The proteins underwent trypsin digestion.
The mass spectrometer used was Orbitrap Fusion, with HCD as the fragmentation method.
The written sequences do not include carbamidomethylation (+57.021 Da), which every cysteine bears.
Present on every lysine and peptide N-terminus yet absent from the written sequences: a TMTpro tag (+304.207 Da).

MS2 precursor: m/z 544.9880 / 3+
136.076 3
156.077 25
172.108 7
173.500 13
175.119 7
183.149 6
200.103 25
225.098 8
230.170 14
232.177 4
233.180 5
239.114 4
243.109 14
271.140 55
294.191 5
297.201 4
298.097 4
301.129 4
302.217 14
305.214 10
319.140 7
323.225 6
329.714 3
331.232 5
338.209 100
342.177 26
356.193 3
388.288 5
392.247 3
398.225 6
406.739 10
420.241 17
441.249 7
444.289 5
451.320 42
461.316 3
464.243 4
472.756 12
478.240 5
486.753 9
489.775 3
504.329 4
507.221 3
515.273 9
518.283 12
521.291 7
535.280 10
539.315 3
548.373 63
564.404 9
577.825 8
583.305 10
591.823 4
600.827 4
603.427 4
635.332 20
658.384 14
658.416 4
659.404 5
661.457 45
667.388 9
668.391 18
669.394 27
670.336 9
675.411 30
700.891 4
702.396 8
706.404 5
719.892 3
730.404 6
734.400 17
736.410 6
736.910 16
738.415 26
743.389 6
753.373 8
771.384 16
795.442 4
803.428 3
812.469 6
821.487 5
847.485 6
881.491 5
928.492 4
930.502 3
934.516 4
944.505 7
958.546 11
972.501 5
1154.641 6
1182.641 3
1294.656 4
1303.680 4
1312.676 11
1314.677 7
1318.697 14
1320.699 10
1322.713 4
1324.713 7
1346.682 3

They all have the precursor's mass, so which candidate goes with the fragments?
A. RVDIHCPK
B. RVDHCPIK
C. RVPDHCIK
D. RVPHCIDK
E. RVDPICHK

Best fit: B

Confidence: confident
Peaks accounted for: {"451.32": "y1", "564.40": "y2", "661.46": "y3", "331.23": "y3 2+", "821.49": "y4", "958.55": "y5", "461.32": "b1", "675.41": "b3", "338.21": "b3 2+", "812.47": "b4", "406.74": "b4 2+", "972.50": "b5", "486.75": "b5 2+", "535.28": "b6 2+", "1182.64": "b7", "591.82": "b7 2+", "1154.64": "y7-H2O", "577.83": "y7-H2O 2+", "658.38": "b3-NH3", "795.44": "b4-NH3", "398.23": "b4-NH3 2+", "478.24": "b5-NH3 2+", "583.31": "b7-NH3 2+", "944.51": "a5", "539.32": "p-NH3 3+", "305.21": "whole tag"}